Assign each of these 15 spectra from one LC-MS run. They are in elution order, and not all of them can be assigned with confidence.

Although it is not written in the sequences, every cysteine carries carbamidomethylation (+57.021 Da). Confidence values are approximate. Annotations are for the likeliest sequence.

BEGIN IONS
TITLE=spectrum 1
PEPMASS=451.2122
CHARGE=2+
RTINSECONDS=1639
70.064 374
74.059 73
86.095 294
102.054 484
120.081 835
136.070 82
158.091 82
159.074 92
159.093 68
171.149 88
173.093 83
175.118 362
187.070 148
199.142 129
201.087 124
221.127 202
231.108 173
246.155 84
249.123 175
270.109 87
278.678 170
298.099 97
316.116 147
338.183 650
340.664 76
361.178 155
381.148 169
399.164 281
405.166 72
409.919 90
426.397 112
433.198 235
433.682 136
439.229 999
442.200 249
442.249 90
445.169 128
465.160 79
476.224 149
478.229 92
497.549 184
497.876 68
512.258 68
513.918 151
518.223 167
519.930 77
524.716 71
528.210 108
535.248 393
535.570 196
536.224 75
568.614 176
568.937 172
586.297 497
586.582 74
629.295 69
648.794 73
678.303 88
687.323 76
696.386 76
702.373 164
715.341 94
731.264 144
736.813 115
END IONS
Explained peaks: 74.059 is T immonium, 102.054 is a1, 120.081 is F immonium, 158.091 is y1-NH3, 159.074 is a2, 175.118 is y1, 187.070 is b2, 221.127 is internal FT-CO, 249.123 is internal FT, 298.099 is b3-H2O, 316.116 is b3, 338.183 is y2, 439.229 is y3, 442.200 is prec-H2O++, 445.169 is b4-H2O, 586.297 is y4, 715.341 is y5
Best hit: EGEFTYR (90%)
Mods: none
Intensity explained: 46%
Bonds covered: 5 of 6
Protein's organism: Haloferax mediterranei
Precursor neutral mass: 900.410 Da

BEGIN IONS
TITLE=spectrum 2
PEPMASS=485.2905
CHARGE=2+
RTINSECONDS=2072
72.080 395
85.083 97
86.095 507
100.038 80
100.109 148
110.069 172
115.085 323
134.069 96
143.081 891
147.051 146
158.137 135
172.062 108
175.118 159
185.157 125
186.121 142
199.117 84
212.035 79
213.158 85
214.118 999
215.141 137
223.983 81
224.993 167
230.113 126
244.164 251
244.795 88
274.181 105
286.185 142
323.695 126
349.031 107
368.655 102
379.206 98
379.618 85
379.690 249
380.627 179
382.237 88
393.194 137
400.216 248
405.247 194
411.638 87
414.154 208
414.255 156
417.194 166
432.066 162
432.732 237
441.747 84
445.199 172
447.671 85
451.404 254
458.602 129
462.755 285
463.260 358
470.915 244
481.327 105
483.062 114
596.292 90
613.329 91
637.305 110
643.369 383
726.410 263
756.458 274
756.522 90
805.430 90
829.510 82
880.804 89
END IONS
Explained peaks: 72.080 is V immonium, 86.095 is L/I immonium, 115.085 is a2, 143.081 is b2, 186.121 is a3, 214.118 is b3, 230.113 is internal TQ, 244.164 is y2, 400.216 is internal TQAV, 405.247 is y8-H2O++, 414.255 is y8++, 643.369 is y6, 726.410 is b8, 756.458 is y7
Best hit: AAALTQAVPK (90%)
Mods: none
Intensity explained: 43%
Bonds covered: 4 of 9
Protein's organism: Haloferax mediterranei
Precursor neutral mass: 968.566 Da

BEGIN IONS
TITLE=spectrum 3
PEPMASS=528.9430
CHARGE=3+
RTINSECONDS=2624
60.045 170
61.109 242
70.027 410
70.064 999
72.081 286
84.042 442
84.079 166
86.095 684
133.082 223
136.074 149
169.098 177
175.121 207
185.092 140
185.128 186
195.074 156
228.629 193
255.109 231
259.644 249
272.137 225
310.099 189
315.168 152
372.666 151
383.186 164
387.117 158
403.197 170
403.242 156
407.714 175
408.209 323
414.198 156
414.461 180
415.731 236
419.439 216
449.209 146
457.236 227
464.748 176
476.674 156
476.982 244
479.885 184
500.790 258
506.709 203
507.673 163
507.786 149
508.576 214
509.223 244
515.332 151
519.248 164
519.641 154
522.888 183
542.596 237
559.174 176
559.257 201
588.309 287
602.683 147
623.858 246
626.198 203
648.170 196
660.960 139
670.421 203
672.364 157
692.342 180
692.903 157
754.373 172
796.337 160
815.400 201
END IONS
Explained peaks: 60.045 is S immonium, 70.064 is P immonium, 86.095 is L/I immonium, 175.121 is y1, 185.128 is b2, 272.137 is y2-NH3, 315.168 is internal ISN, 407.714 is y7++, 414.198 is internal ADIN, 457.236 is b5, 588.309 is y5, 692.342 is y13-NH3++, 754.373 is b8-NH3
Best hit: LAGQSISNPEADINR (90%)
Mods: none
Intensity explained: 27%
Bonds covered: 5 of 14
Protein's organism: Haloferax mediterranei
Precursor neutral mass: 1583.807 Da

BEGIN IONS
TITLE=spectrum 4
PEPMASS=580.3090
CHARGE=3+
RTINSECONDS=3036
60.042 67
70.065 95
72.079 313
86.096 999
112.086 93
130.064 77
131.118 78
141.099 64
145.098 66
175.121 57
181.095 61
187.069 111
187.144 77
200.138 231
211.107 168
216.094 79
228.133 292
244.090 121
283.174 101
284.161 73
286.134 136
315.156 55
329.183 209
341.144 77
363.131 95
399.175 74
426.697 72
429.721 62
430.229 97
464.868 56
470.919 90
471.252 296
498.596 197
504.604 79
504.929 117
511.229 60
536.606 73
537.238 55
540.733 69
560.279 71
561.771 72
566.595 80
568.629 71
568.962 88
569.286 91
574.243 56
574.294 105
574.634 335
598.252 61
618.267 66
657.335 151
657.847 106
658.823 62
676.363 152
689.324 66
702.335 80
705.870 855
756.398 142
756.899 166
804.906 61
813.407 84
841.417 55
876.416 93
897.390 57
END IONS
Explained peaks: 70.065 is P immonium, 72.079 is V immonium, 86.096 is L/I immonium, 112.086 is R-NH3 immonium, 175.121 is y1, 187.069 is internal GE, 200.138 is a2, 211.107 is b2-NH3, 228.133 is b2, 244.090 is internal GGE, 329.183 is b3, 341.144 is internal PGGE, 429.721 is y7++, 574.294 is prec-H2O+++, 574.634 is prec-NH3+++, 657.335 is y12++, 705.870 is y13++, 756.398 is y14++, 756.899 is y14++ iso1, 804.906 is y15-NH3++, 813.407 is y15++, 841.417 is y7-NH3
Best hit: LNTPGGEVLPSDDIRR (90%)
Mods: none
Intensity explained: 57%
Bonds covered: 6 of 15
Protein's organism: Haloferax mediterranei
Precursor neutral mass: 1737.905 Da

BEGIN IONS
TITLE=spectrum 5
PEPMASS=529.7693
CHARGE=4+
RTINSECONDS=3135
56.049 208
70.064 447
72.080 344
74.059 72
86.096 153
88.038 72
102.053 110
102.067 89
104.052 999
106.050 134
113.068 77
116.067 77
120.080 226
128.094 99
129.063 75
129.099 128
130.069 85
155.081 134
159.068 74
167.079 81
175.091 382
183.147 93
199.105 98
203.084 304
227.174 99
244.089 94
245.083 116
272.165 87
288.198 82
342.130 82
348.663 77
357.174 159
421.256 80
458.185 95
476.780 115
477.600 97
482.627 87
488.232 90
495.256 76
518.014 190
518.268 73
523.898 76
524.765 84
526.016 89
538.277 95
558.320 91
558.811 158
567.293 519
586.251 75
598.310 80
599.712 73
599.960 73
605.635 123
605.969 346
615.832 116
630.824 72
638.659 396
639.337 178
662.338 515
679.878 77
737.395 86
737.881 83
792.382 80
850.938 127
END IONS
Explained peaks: 70.064 is P immonium, 72.080 is V immonium, 74.059 is T immonium, 86.096 is L/I immonium, 88.038 is D immonium, 104.052 is M immonium, 175.091 is a2, 199.105 is internal PT, 203.084 is b2, 342.130 is internal DPE, 476.780 is y8++, 558.320 is y9++, 567.293 is y14+++, 605.635 is y15+++, 615.832 is y10++, 638.659 is y16+++, 662.338 is y17+++, 679.878 is y11++, 737.395 is y12++
Best hit: MAVDPEDKDYLNVRPTPR (99%)
Mods: none
Intensity explained: 51%
Bonds covered: 9 of 17
Protein's organism: Haloferax mediterranei
Precursor neutral mass: 2115.048 Da

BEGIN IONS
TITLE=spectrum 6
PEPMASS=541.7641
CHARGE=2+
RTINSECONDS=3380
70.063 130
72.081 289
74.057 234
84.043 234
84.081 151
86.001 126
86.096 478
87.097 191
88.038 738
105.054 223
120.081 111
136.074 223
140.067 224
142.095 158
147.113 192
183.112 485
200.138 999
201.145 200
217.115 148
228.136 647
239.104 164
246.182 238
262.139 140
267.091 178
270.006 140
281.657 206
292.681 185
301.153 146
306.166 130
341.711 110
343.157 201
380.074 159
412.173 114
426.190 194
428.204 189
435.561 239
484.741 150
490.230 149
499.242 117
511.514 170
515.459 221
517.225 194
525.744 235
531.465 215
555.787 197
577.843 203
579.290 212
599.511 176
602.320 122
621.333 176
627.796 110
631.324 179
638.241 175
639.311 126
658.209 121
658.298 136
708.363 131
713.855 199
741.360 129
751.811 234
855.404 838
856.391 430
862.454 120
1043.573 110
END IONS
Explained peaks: 72.081 is V immonium, 84.081 is K-NH3 immonium, 86.096 is L/I immonium, 88.038 is D immonium, 120.081 is F immonium, 147.113 is y1, 200.138 is a2, 228.136 is b2, 262.139 is y2, 343.157 is b3, 426.190 is b4-H2O, 428.204 is y7++, 484.741 is y8++, 639.311 is y5, 855.404 is y7
Best hit: NLDTVMFDK (98%)
Mods: none
Intensity explained: 38%
Bonds covered: 6 of 8
Precursor neutral mass: 1081.514 Da

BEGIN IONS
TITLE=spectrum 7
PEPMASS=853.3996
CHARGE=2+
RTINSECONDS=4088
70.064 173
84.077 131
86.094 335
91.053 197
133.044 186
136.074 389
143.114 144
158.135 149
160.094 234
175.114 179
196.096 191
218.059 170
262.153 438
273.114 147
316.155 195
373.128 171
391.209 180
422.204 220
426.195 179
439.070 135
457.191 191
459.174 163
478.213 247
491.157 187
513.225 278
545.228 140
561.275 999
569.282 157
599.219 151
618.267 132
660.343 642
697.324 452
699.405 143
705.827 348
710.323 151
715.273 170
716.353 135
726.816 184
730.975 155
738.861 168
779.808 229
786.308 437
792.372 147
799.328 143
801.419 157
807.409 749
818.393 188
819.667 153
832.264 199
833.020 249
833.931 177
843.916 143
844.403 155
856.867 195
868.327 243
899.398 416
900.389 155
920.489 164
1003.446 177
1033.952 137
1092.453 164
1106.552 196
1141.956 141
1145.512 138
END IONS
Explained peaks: 86.094 is L/I immonium, 133.044 is C(cam) immonium, 561.275 is y5, 660.343 is y6, 697.324 is y13-NH3++, 705.827 is y13++, 715.273 is b7, 786.308 is b8, 807.409 is y7, 844.403 is prec-H2O++, 899.398 is b9, 920.489 is y8, 1106.552 is y10, 1145.512 is b11
Best hit: [Gln->pyro-Glu]-QAICGSDALFVNGSQR (90%)
Mods: cyclisation to pyroglutamate on the N-terminus
Intensity explained: 37%
Bonds covered: 7 of 15
Protein's organism: Haloferax mediterranei
Precursor neutral mass: 1704.785 Da

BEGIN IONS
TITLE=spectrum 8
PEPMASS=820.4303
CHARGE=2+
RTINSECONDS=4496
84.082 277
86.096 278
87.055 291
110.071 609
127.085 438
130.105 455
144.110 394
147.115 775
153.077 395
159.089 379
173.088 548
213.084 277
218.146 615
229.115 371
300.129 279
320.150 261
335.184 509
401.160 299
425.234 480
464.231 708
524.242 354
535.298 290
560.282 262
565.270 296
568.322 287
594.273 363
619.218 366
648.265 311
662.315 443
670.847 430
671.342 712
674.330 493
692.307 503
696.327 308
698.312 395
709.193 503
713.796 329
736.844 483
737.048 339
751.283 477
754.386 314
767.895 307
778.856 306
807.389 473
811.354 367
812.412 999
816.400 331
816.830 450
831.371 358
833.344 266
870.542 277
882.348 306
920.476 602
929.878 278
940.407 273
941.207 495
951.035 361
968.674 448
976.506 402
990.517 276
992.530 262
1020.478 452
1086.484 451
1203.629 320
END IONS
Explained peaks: 84.082 is K-NH3 immonium, 86.096 is L/I immonium, 87.055 is N immonium, 110.071 is H immonium, 159.089 is W immonium, 229.115 is b2, 464.231 is y4, 560.282 is y5-NH3, 565.270 is b5, 670.847 is y11++, 674.330 is y6-NH3, 754.386 is y13-NH3++, 976.506 is y8, 1203.629 is y10
Best hit: DLAHQVVWNIESTK (99%)
Mods: none
Intensity explained: 21%
Bonds covered: 6 of 13
Protein's organism: Haloferax mediterranei
Precursor neutral mass: 1638.846 Da

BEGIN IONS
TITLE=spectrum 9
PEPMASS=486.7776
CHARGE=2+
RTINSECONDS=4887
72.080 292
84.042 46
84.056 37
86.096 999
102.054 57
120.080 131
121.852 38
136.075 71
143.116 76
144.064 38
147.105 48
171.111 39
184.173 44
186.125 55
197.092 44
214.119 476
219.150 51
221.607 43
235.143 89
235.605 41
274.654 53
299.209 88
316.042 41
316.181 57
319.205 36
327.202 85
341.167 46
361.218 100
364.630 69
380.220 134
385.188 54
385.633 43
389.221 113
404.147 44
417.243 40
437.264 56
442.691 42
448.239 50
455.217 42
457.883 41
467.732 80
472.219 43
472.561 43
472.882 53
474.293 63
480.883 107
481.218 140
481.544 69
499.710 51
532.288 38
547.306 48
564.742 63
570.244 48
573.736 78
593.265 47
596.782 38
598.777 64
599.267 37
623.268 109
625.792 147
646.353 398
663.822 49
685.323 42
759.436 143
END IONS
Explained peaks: 72.080 is V immonium, 86.096 is L/I immonium, 102.054 is E immonium, 186.125 is a2, 197.092 is b2-NH3, 214.119 is b2, 299.209 is a3, 327.202 is b3, 380.220 is y7++, 474.293 is y4, 646.353 is y6, 759.436 is y7
Best hit: NVLGDVEVK (70%)
Precursor neutral mass: 971.541 Da

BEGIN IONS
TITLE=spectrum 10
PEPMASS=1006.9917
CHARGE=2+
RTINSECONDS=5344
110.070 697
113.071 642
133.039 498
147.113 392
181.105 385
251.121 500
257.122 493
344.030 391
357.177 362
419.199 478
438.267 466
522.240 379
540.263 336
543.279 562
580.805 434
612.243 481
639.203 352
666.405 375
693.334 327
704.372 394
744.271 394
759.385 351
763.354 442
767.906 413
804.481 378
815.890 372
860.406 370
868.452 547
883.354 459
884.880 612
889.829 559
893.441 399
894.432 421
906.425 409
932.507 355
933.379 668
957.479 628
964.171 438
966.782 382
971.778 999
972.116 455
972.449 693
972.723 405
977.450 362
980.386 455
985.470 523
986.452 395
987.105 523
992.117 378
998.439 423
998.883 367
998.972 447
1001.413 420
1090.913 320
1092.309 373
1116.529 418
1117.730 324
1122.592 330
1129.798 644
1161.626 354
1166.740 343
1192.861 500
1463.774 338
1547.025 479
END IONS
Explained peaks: 110.070 is H immonium, 251.121 is a2, 580.805 is y9++, 666.405 is y5, 759.385 is y13-NH3++, 767.906 is y13++, 932.507 is y7, 1463.774 is y12
Best hit: MFEAAGFVDIEHHILQR (90%)
Mods: none
Intensity explained: 12%
Bonds covered: 5 of 16
Protein's organism: Haloferax mediterranei
Precursor neutral mass: 2011.969 Da

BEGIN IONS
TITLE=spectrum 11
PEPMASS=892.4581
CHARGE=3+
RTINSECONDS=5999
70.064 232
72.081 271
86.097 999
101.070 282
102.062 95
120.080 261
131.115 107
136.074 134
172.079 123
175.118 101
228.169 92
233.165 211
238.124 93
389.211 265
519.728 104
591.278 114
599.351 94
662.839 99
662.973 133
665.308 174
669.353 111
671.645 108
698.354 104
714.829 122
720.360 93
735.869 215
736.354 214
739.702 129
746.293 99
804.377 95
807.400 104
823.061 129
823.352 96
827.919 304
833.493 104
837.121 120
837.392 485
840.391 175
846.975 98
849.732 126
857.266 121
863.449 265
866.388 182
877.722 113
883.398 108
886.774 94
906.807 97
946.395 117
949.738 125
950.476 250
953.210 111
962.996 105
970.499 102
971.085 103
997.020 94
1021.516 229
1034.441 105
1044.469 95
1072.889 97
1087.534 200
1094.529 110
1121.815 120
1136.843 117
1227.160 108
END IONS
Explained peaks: 70.064 is P immonium, 86.097 is L/I immonium, 101.070 is Q immonium, 120.080 is F immonium, 233.165 is a2, 389.211 is b3, 662.839 is b11-NH3++, 665.308 is y7, 735.869 is b12++, 736.354 is y8, 827.919 is b14++, 837.392 is y9, 863.449 is b15++, 886.774 is prec-NH3+++, 950.476 is y10, 970.499 is b17++, 997.020 is b18-H2O++, 1021.516 is y11, 1087.534 is y21++
Best hit: FIQLLEDHPTFELAALTASESSAGK (90%)
Mods: none
Intensity explained: 49%
Bonds covered: 8 of 24
Protein's organism: Haloferax mediterranei
Precursor neutral mass: 2674.352 Da

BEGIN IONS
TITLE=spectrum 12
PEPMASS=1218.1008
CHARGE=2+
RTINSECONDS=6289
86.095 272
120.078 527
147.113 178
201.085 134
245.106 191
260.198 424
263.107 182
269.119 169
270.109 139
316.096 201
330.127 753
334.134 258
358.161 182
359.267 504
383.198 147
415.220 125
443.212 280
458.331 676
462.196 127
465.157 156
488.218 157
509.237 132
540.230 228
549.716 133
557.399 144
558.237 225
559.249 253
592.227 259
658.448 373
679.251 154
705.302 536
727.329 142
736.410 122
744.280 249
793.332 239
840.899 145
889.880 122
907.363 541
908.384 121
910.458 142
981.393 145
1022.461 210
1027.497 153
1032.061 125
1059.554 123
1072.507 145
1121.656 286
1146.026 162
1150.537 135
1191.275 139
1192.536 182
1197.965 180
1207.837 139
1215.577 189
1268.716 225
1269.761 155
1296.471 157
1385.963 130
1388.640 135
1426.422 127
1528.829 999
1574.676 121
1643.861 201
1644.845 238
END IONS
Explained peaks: 86.095 is L/I immonium, 120.078 is F immonium, 147.113 is y1, 201.085 is b2, 260.198 is y2, 330.127 is b3, 358.161 is internal EID, 359.267 is y3, 415.220 is a4, 443.212 is b4, 458.331 is y4, 465.157 is internal DFSD, 509.237 is internal PYFT, 540.230 is b5-H2O, 557.399 is y5, 558.237 is b5, 658.448 is y6, 705.302 is b6, 907.363 is b8, 1121.656 is y10, 1268.716 is y11, 1528.829 is y13, 1643.861 is y14
Best hit: AEEIDFSDPYFTAYQTVVVLK (99%)
Mods: none
Intensity explained: 55%
Bonds covered: 15 of 20
Precursor neutral mass: 2434.187 Da

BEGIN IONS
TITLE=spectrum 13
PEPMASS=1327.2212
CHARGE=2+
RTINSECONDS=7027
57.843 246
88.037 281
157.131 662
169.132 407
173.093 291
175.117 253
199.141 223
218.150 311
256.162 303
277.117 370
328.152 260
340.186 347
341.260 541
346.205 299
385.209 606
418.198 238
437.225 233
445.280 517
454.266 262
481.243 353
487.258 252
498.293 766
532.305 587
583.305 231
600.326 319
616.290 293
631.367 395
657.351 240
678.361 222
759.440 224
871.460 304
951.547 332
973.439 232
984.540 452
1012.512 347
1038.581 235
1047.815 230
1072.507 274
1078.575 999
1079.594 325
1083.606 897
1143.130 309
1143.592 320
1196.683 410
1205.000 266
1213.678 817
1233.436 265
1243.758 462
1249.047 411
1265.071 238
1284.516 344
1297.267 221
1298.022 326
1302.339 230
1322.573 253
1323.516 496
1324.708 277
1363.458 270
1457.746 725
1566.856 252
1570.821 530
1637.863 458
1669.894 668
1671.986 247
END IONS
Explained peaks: 157.131 is a2, 218.150 is y2, 256.162 is b3, 277.117 is internal EF, 340.186 is internal LEP, 346.205 is y3, 445.280 is y4, 498.293 is b5, 532.305 is y5, 583.305 is internal PVSALD, 631.367 is y6, 871.460 is b8, 984.540 is b9, 1078.575 is y20++, 1083.606 is b10, 1196.683 is b11, 1213.678 is y12, 1324.708 is y13-H2O, 1457.746 is y14, 1570.821 is y15, 1669.894 is y16
Best hit: ALALEPEFIVLDEPVSALDVSVQAK (98%)
Mods: none
Intensity explained: 45%
Bonds covered: 12 of 24
Precursor neutral mass: 2652.428 Da

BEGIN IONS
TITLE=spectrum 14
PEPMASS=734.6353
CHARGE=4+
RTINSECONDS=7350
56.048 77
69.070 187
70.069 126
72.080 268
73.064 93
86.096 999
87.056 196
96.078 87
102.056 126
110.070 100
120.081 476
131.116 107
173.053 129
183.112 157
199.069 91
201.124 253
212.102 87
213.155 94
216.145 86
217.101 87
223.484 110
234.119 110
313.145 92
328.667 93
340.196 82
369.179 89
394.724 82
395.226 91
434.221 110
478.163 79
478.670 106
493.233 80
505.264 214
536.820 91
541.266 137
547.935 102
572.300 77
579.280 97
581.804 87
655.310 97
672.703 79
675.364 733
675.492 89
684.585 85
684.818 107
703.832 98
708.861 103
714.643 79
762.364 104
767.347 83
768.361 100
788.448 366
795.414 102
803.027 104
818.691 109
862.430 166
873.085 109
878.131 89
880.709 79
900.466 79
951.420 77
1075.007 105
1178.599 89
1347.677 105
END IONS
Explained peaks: 72.080 is V immonium, 86.096 is L/I immonium, 87.056 is N immonium, 102.056 is E immonium, 120.081 is F immonium, 173.053 is b2, 183.112 is internal TV-H2O, 201.124 is internal TV, 212.102 is internal PN, 369.179 is b4-H2O, 394.724 is y8++, 434.221 is y4, 505.264 is y5, 675.364 is y7, 788.448 is y8, 795.414 is y15++, 900.466 is y17-NH3++, 1178.599 is y11
Best hit: GDITVELFEDKVPNTVENFIGLATGEK (90%)
Mods: none
Intensity explained: 50%
Bonds covered: 7 of 26
Protein's organism: Haloferax mediterranei
Precursor neutral mass: 2934.512 Da

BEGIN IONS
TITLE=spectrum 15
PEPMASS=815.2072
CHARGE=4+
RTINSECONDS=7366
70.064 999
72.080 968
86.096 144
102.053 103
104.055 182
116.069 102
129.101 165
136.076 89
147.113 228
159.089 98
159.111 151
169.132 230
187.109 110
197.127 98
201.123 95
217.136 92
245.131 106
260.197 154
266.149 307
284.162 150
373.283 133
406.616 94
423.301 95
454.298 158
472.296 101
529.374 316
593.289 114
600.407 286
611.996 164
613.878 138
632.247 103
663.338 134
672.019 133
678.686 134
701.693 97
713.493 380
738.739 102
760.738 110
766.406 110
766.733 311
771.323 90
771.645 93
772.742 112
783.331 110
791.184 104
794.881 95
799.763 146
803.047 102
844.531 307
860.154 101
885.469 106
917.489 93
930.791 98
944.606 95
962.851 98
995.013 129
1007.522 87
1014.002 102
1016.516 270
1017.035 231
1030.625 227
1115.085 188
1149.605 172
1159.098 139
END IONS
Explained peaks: 70.064 is P immonium, 72.080 is V immonium, 86.096 is L/I immonium, 102.053 is E immonium, 104.055 is M immonium, 129.101 is y1-H2O, 147.113 is y1, 159.111 is internal VS-CO, 169.132 is a2, 187.109 is internal VS, 197.127 is b2, 217.136 is internal ML-CO, 245.131 is internal ML, 260.197 is y2, 266.149 is internal PVS-H2O, 284.162 is internal PVS, 373.283 is y3, 472.296 is y9++, 529.374 is y5, 600.407 is y6, 611.996 is b17+++, 613.878 is y12++, 713.493 is y7, 844.531 is y8, 917.489 is b17++, 1007.522 is b19-H2O++, 1030.625 is y10
Best hit: VPVAPLHTWLPDAHVEAPTPVSVMLAGVLLK (90%)
Mods: none
Intensity explained: 58%
Bonds covered: 12 of 30
Protein's organism: Haloferax mediterranei
Precursor neutral mass: 3256.800 Da

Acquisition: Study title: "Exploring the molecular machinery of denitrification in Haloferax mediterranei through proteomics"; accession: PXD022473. Material from Haloferax mediterranei ATCC 33500 was analysed. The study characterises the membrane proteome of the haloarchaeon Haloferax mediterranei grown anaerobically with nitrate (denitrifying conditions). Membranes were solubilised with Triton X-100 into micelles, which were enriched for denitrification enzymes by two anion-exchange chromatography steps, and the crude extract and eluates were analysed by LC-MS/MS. The sample: strain: R-4 (ATCC 33500); material: membrane fraction (detergent micelles); genotype: wild type; treatment: anaerobic with 50 mM nitrate (denitrifying); time: 6 days anaerobic incubation; medium: 20% salt water with 0.5% yeast extract; extract: Triton X-100 solubilised membrane proteins; method: reversed-phase peptide LC, positive ESI QTOF, Auto MS/MS. Protease: trypsin. The experiment used CID for fragmentation.